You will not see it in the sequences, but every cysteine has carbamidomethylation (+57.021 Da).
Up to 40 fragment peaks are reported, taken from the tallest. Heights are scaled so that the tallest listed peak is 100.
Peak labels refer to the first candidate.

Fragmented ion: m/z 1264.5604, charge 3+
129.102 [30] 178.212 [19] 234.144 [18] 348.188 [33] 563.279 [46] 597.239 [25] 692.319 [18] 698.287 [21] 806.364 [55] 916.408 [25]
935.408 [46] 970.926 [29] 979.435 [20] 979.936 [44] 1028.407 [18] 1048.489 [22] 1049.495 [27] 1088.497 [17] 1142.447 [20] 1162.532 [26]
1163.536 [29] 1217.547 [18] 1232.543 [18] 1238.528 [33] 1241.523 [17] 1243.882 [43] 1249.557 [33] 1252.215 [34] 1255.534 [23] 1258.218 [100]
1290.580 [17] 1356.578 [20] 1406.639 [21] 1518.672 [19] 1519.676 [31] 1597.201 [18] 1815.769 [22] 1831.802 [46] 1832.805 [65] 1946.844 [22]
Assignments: -
Top hit: unidentified
Observed mass: 3790.659 Da

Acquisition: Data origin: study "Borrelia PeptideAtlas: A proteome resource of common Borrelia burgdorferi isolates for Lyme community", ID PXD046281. organism=Borreliella burgdorferi. Experimental condition: run type: fraction series; strain: B31-5A4; extract: total proteome, high pH reversed-phase fractionation; fraction: fraction 6.